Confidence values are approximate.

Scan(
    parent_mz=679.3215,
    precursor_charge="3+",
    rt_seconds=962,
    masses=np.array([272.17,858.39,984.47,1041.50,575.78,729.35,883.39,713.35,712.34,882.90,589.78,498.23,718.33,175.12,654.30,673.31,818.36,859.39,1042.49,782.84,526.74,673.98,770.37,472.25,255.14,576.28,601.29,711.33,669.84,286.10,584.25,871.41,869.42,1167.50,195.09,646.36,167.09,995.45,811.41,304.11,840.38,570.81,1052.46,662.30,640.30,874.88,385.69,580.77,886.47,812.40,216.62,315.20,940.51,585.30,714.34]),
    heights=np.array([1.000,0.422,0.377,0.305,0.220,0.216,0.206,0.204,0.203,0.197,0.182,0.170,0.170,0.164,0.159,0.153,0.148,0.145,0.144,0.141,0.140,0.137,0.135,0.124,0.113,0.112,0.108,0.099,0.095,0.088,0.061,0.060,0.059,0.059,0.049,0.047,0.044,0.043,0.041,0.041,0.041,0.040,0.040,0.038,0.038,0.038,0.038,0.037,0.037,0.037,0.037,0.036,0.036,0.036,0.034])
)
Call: LRDAEGAGVDGHEQEAEPR (0.99)
Intensity explained: 74% | Bond coverage: 13 of 18 | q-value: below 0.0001 | Protein: Inorganic pyrophosphatase (ppa, Q0RBH9) | Precursor neutral mass: 2034.943 Da | Order taken from the database: L1-E5, G6-A7
Peak annotations:
  175.12 y1
  272.17 y2
  472.25 y4
  601.29 y5
  729.35 y6
  858.39 y7
  995.45 y8
  498.23 y8++
  1052.46 y9
  526.74 y9++
  1167.50 y10
  584.25 y10++
  662.30 y12++
  585.30 b5
  713.35 b7
  770.37 b8
  385.69 b8++
  869.42 b9
  984.47 b10
  1041.50 b11
  589.78 b12++
  654.30 b13++
  718.33 b14++
  782.84 b15++
  818.36 b16++
  882.90 b17++
  255.14 y2-NH3
  711.33 y6-H2O
  840.38 y7-H2O
  874.88 y17-H2O++
  580.77 b12-H2O++
  673.31 parent-H2O+++
  167.09 int(GH-CO)
  195.09 int(GH)

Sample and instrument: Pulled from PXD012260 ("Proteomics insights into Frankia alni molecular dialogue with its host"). The sample was sourced from Frankia alni ACN14a. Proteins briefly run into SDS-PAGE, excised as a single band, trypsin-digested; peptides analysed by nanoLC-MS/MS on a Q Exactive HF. Sample conditions: strain: ACN14a. Digestion: trypsin.